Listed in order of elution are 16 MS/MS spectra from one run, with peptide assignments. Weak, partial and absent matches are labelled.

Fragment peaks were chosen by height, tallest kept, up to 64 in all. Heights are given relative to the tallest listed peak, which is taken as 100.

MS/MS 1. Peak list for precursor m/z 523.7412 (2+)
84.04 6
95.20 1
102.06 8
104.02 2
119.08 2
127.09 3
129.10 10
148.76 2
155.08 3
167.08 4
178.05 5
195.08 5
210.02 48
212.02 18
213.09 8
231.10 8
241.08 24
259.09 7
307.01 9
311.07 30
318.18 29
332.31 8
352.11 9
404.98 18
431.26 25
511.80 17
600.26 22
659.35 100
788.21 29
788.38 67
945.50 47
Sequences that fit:
* EEEGGNLGNK - 90%
Elemental formula: C41H67N13O19
Precursor mass error: +0.2 ppm
Explained intensity: 50%
Protein: Glutamine synthetase (glnA1, A0AAI9EKD2)
Peak assignments: 659.35 (y7); 788.38 (y8); 318.18 (y3); 431.26 (y4); 241.08 (b2-H2O); 129.10 (y1-H2O); 102.06 (a1); 231.10 (a2); 259.09 (b2); 84.04 (E-H2O immonium)

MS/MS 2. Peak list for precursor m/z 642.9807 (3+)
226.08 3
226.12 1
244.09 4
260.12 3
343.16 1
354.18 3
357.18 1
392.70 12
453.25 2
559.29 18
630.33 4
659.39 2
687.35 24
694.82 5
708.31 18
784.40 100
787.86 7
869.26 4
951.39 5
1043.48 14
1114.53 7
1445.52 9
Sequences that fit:
* SSSVPAGQVAGSDPGAGANAAR - 90%
Elemental formula: C77H127N27O31
Precursor mass error: +0.6 ppm
Explained intensity: 77%
Protein: Penicillin-binding protein (pbpD, A0AAI8ZH31)
Peak assignments: 784.40 (y9); 687.35 (y8); 559.29 (y6); 1043.48 (y12); 392.70 (y9++); 1114.53 (y13); 244.09 (b3-H2O); 630.33 (y7); 354.18 (PAGQ internal); 453.25 (PAGQV internal); 343.16 (b4-H2O); 226.12 (PAG internal)

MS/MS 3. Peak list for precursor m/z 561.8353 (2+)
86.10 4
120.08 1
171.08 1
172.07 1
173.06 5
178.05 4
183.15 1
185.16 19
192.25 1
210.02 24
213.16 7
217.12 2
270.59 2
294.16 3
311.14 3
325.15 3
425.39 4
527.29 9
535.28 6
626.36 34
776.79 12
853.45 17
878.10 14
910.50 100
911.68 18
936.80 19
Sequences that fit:
* LVGNIVGHVSK - 90%
Elemental formula: C50H87N15O14
Precursor mass error: +0.3 ppm
Explained intensity: 57%
Protein: Catalase (katA, A0AAI8ZGQ4)
Peak assignments: 910.50 (y9); 626.36 (y6); 185.16 (a2); 527.29 (y5); 213.16 (b2); 86.10 (L/I immonium); 294.16 (VGH internal); 217.12 (y2-NH3); 172.07 (GN internal)

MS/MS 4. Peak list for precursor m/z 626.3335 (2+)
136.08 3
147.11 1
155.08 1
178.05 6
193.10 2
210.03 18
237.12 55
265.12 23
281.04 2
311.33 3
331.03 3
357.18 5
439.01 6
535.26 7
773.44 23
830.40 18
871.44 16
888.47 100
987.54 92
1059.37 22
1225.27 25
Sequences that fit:
* TYVDGANTALVK - 90%
Elemental formula: C55H90N14O19
Precursor mass error: +1.4 ppm
Explained intensity: 73%
Protein: Superoxide dismutase (sodA, A0AAI9EKI6)
Peak assignments: 888.47 (y9); 987.54 (y10); 237.12 (a2); 773.44 (y8); 265.12 (b2); 871.44 (y9-NH3); 136.08 (Y immonium); 147.11 (y1)

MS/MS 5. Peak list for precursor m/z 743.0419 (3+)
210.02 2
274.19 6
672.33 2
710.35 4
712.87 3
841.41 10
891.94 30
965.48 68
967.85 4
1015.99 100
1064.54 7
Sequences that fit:
* VPTFTSGNPRPASSPEVGGDVR - 90%
Elemental formula: C95H151N29O33
Precursor mass error: +0.4 ppm
Explained intensity: 94%
Protein: Extracellular nuclease (CMN_00751, A0AAI9EJP9)
Peak assignments: 1015.99 (y20++); 965.48 (y19++); 891.94 (y18++); 841.41 (y17++); 1064.54 (y21++); 274.19 (y2); 672.33 (b7-H2O)

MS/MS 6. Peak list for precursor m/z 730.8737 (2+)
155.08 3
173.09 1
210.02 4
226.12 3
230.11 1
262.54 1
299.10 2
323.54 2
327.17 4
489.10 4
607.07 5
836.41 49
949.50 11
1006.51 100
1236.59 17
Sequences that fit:
* GPATQGLGFEEAGVK - 90%
Elemental formula: C64H101N17O22
Precursor mass error: +1.5 ppm
Explained intensity: 84%
Protein: Dihydrolipoyl dehydrogenase (lpdB, A0AAI8ZII5)
Peak assignments: 1006.51 (y10); 836.41 (y8); 949.50 (y9); 327.17 (b4); 226.12 (b3); 155.08 (b2); 173.09 (AT internal); 230.11 (TQ internal)

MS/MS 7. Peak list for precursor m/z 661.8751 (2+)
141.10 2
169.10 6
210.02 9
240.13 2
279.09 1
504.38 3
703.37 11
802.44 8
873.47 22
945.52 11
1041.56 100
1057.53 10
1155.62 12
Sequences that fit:
* APLPAAVAEQVTR - 90%
Elemental formula: C58H99N17O18
Precursor mass error: +0.2 ppm
Explained intensity: 76%
Protein: Dihydrodipicolinate synthase (dapX, A0AAI9EJQ2)
Peak assignments: 1041.56 (y10); 873.47 (y8); 703.37 (y6); 802.44 (y7); 169.10 (b2); 141.10 (a2)

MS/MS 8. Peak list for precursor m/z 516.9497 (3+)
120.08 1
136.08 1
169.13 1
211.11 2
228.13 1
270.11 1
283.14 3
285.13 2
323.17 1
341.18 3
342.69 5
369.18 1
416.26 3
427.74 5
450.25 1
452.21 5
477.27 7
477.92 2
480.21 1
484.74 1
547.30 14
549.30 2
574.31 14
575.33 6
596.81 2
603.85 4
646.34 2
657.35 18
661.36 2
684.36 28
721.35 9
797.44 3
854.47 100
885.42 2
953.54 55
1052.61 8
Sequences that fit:
* VQDGPVVGIHMIGAR - 99%
Elemental formula: C67H113N21O19S
Precursor mass error: +2.0 ppm
Explained intensity: 78%
Protein: Dihydrolipoyl dehydrogenase (lpdB, A0AAI8ZII5)
Peak assignments: 854.47 (y8); 953.54 (y9); 684.36 (y6); 547.30 (y5); 1052.61 (y10); 477.27 (y9++); 575.33 (y11++); 427.74 (y8++); 342.69 (y6++); 603.85 (y12++); 416.26 (y4); 797.44 (y7); 661.36 (y13++); 211.11 (b2-NH3); 228.13 (b2); 270.11 (DGP internal); 369.18 (DGPV internal); 480.21 (b5-NH3)

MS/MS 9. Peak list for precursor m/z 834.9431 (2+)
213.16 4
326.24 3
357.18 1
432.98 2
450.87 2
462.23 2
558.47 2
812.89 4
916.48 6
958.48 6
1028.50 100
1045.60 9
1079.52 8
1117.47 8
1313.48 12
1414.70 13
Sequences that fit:
* IVIVTDPGSPLDESAR - 90%
Elemental formula: C72H121N19O26
Precursor mass error: -0.8 ppm
Explained intensity: 60%
Protein: PgiA protein (pgiA, A0AAI8ZIK9)
Peak assignments: 1028.50 (y10); 213.16 (b2); 326.24 (b3); 462.23 (y4)

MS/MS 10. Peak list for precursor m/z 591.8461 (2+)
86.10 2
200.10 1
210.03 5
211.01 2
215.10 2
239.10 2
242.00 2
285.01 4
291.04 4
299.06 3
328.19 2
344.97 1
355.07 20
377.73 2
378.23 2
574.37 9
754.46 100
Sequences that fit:
* VDLTPQLLQR - 90%
Elemental formula: C52H91N15O16
Precursor mass error: +0.7 ppm
Explained intensity: 67%
Protein: Dihydrodipicolinate synthase (dapX, A0AAI9EJQ2)
Peak assignments: 754.46 (y6); 215.10 (b2); 328.19 (b3); 86.10 (L/I immonium); 377.73 (y6++)

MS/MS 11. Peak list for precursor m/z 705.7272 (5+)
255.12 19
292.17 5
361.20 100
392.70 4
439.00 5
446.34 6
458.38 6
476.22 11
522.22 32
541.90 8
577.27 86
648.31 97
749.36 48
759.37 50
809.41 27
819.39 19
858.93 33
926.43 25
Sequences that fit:
* YKDDPTVIGVDLHNEPHGSATWGDGNTATDWR - 90%
Elemental formula: C153H222N44O53
Precursor mass error: -0.9 ppm
Explained intensity: 68%
Protein: Endoglucanase (cel, A0AAI9EL30)
Peak assignments: 361.20 (y2); 648.31 (y5); 577.27 (y4); 749.36 (y6); 522.22 (b4); 819.39 (b7); 476.22 (y3); 292.17 (b2)

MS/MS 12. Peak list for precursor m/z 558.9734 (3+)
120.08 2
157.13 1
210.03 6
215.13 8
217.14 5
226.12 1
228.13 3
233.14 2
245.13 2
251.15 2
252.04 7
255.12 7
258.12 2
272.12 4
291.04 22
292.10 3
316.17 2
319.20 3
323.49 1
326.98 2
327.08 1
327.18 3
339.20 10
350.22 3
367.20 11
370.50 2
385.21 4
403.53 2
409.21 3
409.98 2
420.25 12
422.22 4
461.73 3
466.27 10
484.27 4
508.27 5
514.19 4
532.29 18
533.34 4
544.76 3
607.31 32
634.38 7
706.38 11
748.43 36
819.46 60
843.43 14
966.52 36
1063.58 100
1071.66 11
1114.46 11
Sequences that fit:
* EAAIVQPFANTLTTAK - 99%
Elemental formula: C75H123N19O24
Precursor mass error: -0.3 ppm
Explained intensity: 63%
Protein: Secreted 5'-nucleotidase (CMN_01095, A0AAI8ZHI1)
Peak assignments: 1063.58 (y10); 819.46 (y8); 748.43 (y7); 966.52 (y9); 532.29 (y10++); 420.25 (y4); 367.20 (b4-H2O); 466.27 (b5-H2O); 634.38 (y6); 217.14 (PF-CO internal); 484.27 (b5); 385.21 (b4); 533.34 (y5); 272.12 (b3); 228.13 (VQ internal); 319.20 (y3); 245.13 (PF internal); 316.17 (PFA internal); 120.08 (F immonium); 226.12 (QP internal)

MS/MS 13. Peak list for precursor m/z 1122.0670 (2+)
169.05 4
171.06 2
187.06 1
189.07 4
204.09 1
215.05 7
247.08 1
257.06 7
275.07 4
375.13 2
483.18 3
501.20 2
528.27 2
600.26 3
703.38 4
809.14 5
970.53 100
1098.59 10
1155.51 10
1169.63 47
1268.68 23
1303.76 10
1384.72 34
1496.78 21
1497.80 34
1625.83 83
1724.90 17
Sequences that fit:
* SSDGTAVEIDVAQPVAAELQSR - 90%
Elemental formula: C93H155N27O37
Precursor mass error: +5.2 ppm
Explained intensity: 70%
Protein: Hypothetical secreted protein (CMN_01119, A0AAI9EIQ7)
Peak assignments: 970.53 (y9); 1625.83 (y15); 1169.63 (y11); 1268.68 (y12); 1496.78 (y14); 1724.90 (y16); 1098.59 (y10); 703.38 (y6); 600.26 (b7-H2O); 501.20 (b6-H2O)

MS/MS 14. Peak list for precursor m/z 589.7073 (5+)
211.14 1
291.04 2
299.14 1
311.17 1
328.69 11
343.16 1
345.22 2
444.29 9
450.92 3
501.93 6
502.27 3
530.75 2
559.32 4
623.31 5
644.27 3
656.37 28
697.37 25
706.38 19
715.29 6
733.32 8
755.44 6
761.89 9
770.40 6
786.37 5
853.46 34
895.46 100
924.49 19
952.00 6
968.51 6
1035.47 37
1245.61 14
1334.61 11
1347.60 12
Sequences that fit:
* AVGDFDAGVIPISYTTVRDPDVPDVAVR - 90%
Elemental formula: C131H206N34O43
Precursor mass error: +0.8 ppm
Explained intensity: 57%
Protein: Secreted protein containg a cellulose-binding domain and an expansin domain (CMN_00144, A0AAI8ZFS2)
Peak assignments: 895.46 (y16++); 853.46 (y8-NH3); 656.37 (y6); 328.69 (y6++); 761.89 (y14-NH3++); 444.29 (y4); 733.32 (b8); 770.40 (y14++); 755.44 (y7); 715.29 (b8-H2O); 952.00 (y17++); 559.32 (y5); 345.22 (y3); 343.16 (b4); 211.14 (IP internal)

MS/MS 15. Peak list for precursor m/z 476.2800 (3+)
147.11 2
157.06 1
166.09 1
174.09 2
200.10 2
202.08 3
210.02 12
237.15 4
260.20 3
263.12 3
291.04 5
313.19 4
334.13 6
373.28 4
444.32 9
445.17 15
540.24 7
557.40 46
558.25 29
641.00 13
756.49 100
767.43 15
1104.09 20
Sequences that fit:
* NSDQLIAQLALLK - 99%
Elemental formula: C63H111N17O20
Precursor mass error: -0.7 ppm
Explained intensity: 74%
Protein: Conserved secreted protein, NPL/P60 family (CMN_00800, A0AAI8ZH03)
Peak assignments: 756.49 (y7); 557.40 (y5); 558.25 (b5); 445.17 (b4); 444.32 (y4); 540.24 (b5-H2O); 373.28 (y3); 313.19 (IAQ internal); 260.20 (y2); 202.08 (b2); 147.11 (y1); 200.10 (AQ internal); 174.09 (a2)

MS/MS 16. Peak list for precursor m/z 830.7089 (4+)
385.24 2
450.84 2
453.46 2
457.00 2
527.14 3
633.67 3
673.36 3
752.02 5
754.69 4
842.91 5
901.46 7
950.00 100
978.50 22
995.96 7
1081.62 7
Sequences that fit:
* IGTILPQTGSLAVLGPPEFAGVDLAVKDINDAK - 60%
Peak assignments: 950.00 (y18++); 978.50 (y19++); 1081.62 (b11); 901.46 (y17++); 633.67 (y18+++); 385.24 (b4)

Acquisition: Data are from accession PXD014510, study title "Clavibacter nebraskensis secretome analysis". Source species: Clavibacter nebraskensis NCPPB 2581. Secretomes of a highly aggressive and a weakly aggressive Clavibacter nebraskensis strain were compared after growth in host (corn) and non-host (tomato) xylem sap. The design crosses two strains with two xylem sap media, with biological replicates, analysed by bottom-up proteomics. Sample conditions: material: bacterial secretome; strain: DOAB232 (weakly aggressive); medium: tomato xylem sap (non-host). The proteins underwent trypsin digestion. The measurements were made on Q Exactive.